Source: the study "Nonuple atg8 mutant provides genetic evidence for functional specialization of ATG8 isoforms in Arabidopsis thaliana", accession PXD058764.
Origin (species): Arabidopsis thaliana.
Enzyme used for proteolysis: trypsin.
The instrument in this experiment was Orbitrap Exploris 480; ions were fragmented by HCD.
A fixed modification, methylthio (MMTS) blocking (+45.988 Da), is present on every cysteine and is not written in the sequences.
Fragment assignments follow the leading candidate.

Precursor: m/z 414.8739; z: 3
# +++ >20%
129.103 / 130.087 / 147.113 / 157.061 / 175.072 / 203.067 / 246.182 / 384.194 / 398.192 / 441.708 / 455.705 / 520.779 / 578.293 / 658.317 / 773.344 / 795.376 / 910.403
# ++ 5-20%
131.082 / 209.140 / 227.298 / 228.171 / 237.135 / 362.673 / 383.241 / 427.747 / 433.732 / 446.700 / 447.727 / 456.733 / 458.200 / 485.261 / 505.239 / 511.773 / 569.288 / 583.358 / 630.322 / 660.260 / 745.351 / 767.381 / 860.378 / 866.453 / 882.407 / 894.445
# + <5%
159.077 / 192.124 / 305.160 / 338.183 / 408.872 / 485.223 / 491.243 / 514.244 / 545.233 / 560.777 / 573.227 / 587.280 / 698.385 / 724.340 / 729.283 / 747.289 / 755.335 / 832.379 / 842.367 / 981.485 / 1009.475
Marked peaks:
520.78	y(9)²⁺
578.29	y(10)²⁺
175.07	a(2)
147.11	y(1)
246.18	y(2)
203.07	b(2)
129.10	y(1)-H2O
130.09	y(1)-NH3
485.26	y(8)²⁺
427.75	y(7)²⁺
383.24	y(3)
569.29	y(10)-H2O²⁺
860.38	b(8)
237.14	internal-HV
660.26	b(6)
458.20	internal-DADR
209.14	internal-HV-CO
228.17	y(2)-H2O
511.77	y(9)-H2O²⁺
583.36	y(5)
545.23	b(5)
832.38	a(8)
747.29	b(7)
192.12	y(3)²⁺
338.18	internal-SLH
842.37	b(8)-H2O
408.87	prec-H2O³⁺
698.39	y(6)
729.28	b(7)-H2O
Likeliest peptide: SDADRDSLHVK, probability 99%
Calculated mass: 1241.6000 Da
Mass error: -0.1 ppm
Bonds covered: 10 of 10
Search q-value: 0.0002